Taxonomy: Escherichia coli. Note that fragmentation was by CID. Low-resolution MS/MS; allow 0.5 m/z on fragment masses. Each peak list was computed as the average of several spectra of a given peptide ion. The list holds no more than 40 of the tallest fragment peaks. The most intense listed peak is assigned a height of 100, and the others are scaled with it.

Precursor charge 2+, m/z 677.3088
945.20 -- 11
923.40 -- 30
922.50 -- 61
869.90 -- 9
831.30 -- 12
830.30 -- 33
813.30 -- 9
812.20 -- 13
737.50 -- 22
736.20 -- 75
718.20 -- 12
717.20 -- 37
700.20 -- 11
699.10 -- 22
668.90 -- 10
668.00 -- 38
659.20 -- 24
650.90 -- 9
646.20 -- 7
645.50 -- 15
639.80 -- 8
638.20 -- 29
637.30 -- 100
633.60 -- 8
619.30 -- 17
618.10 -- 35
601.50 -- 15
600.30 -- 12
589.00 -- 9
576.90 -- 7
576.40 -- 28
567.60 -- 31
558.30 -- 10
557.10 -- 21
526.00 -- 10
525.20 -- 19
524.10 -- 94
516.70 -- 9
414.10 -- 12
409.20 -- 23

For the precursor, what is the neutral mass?
It comes to 1352.603 Da, via (m/z − 1.00728) × 2.

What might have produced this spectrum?
1. SDTQWVIDSM[Oxidation]R, 0.99

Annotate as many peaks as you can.
* 637.30 = y(5)
* 524.10 = y(4)
* 736.20 = y(6)
* 922.50 = y(7)
* 668.00 = parent-H2O(2+)
* 717.20 = b(6)
* 618.10 = b(5)
* 830.30 = b(7)
* 923.40 = y(7) isotope
* 638.20 = y(5) isotope
* 576.40 = y(9)(2+)
* 409.20 = y(3)
* 699.10 = b(6)-H2O
* 525.20 = y(4) isotope
* 812.20 = b(7)-H2O
* 414.10 = b(4)-H2O
* 831.30 = b(7) isotope
* 718.20 = b(6) isotope
* 945.20 = b(8)
* 633.60 = y(10)(2+)